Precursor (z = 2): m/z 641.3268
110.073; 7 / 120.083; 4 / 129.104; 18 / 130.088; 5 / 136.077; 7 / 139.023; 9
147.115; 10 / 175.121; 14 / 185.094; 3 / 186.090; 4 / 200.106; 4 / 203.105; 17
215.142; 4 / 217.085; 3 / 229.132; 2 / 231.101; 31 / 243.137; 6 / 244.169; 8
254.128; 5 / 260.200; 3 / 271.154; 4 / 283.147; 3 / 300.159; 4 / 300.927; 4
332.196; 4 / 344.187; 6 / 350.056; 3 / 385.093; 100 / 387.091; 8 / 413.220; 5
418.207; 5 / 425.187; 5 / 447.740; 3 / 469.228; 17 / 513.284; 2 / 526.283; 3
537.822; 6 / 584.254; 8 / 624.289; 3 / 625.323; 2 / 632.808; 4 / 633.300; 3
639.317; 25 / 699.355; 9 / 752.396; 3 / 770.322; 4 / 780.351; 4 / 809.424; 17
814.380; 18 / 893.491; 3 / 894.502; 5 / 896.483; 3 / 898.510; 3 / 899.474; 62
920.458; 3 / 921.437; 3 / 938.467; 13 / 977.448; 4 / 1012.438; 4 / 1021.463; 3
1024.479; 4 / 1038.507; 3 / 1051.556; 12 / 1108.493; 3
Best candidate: TELEGLPEHEK - 0.99
Modifications: none
Molecular formula: C55H88N14O21
Bonds covered: 7 of 10
Neutral mass: 1280.639 Da
Fragment matches:
110.07 imm(H)
129.10 y1-H2O
130.09 y1-NH3
147.12 y1
203.11 a2
231.10 b2
300.16 int LEG
344.19 b3
413.22 y3
526.28 y9²⁺
625.32 b6-H2O
632.81 precursor-NH3²⁺
639.32 y5
752.40 y6
809.42 y7
920.46 y8-H2O
921.44 y8-NH3
938.47 y8
1051.56 y9

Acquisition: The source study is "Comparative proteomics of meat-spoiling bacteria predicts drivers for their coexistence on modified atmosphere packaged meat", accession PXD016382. Sample conditions: material: bacterial cells; medium: meat simulation medium; time: exponential growth phase. The proteins underwent trypsin digestion. Instrument: Q Exactive HF-X, HCD.